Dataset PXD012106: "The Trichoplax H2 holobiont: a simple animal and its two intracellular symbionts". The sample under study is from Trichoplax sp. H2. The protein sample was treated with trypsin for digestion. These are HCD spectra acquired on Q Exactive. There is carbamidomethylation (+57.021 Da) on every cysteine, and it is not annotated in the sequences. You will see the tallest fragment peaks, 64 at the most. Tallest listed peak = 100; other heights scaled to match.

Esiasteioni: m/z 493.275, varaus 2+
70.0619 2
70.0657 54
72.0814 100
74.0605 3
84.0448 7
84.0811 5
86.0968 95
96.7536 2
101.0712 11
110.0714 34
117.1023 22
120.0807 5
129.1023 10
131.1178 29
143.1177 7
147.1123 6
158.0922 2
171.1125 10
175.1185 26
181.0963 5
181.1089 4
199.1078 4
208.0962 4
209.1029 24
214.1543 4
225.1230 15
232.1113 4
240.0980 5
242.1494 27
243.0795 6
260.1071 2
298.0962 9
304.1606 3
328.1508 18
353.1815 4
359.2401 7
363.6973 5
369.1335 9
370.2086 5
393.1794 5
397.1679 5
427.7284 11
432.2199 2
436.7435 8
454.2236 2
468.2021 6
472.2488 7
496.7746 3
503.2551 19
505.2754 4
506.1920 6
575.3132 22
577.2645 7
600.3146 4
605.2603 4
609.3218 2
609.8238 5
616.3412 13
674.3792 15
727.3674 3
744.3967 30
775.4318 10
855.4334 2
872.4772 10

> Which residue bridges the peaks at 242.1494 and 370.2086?
The residue matching the gap of 128.0592 is glutamine (Q), residue mass 128.0586.

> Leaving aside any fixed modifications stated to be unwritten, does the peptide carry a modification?
No, none.

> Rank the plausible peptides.
LQQLAQER, very strong, 99%

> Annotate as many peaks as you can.
mz,ion
84.0448,Imm-E-H2O
86.0968,Imm-L/I
101.0712,Imm-Q
158.0922,y1-NH3
175.1185,y1
214.1543,a2
225.1230,b2-NH3
242.1494,b2
304.1606,y2
353.1815,b3-NH3
363.6973,y6-H2O++
370.2086,b3
427.7284,y7-H2O++
432.2199,y3
503.2551,y4
616.3412,y5
727.3674,y6-NH3
744.3967,y6
855.4334,y7-NH3
Likely interfering peptide: VCHAHPTVSEALR/3 at m/z 492.92, with b2 260.1071, y3 359.2401, b4 468.2021, y5 575.3132, b5 605.2603, y6 674.3792, y7 775.4318, y8 872.4772